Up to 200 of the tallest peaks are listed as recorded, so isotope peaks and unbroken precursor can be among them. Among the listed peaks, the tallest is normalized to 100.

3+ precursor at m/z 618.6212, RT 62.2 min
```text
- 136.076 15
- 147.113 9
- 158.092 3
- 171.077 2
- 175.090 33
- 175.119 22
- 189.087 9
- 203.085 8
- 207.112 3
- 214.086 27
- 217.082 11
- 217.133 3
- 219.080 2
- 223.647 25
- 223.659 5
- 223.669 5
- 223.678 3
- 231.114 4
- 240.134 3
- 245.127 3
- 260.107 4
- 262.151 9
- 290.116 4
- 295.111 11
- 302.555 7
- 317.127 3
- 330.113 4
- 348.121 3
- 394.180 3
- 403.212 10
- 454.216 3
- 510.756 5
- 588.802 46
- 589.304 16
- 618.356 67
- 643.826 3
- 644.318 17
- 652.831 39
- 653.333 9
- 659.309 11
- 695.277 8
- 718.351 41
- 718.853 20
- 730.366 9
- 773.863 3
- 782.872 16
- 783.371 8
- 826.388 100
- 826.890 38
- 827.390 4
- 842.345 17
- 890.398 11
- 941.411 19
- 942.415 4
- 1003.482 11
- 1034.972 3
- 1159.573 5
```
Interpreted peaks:
- y1-NH3, 158.092
- int(ST-H2O), 171.077
- a2, 175.090
- y1, 175.119
- int(ST), 189.087
- b2, 203.085
- int(SE), 217.082
- int(MS), 219.080
- int(MQ), 260.107
- b3, 290.116
- int(MQG), 317.127
- int(MSE-H2O), 330.113
- int(MSE), 348.121
- y3, 403.212
- y7²⁺, 454.216
- y8²⁺, 510.756
- y10²⁺, 588.802
- y10²⁺+i, 589.304
- y11-H2O²⁺, 643.826
- y11-NH3²⁺, 644.318
- y11²⁺, 652.831
- y11²⁺+i, 653.333
- y12²⁺, 718.351
- y12²⁺+i, 718.853
- y6-NH3, 730.366
- y13-H2O²⁺, 773.863
- y13²⁺, 782.872
- y13²⁺+i, 783.371
- y14²⁺, 826.388
- y14²⁺+i, 826.890
- y14²⁺+2i, 827.390
- y7-NH3, 890.398
- y8-NH3, 1003.482
- y10-NH3, 1159.573
Candidate peptides:
1. AMSEMQGVLC(cam)STRPMR	confident
Calculated mass: 1852.8416 Da; Explained intensity: 66%; Backbone bonds with an ion: 9 of 15; Species: Cajanus cajan; Order not shown by the fragments: A1-M2, G7-V8, C10-R13, P14-M15

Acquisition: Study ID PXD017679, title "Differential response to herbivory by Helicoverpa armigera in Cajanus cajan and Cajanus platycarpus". Species of origin: Cajanus cajan. Conditions of this sample: material: leaf. Proteolysis was carried out with trypsin. MS/MS acquired on Q Exactive HF.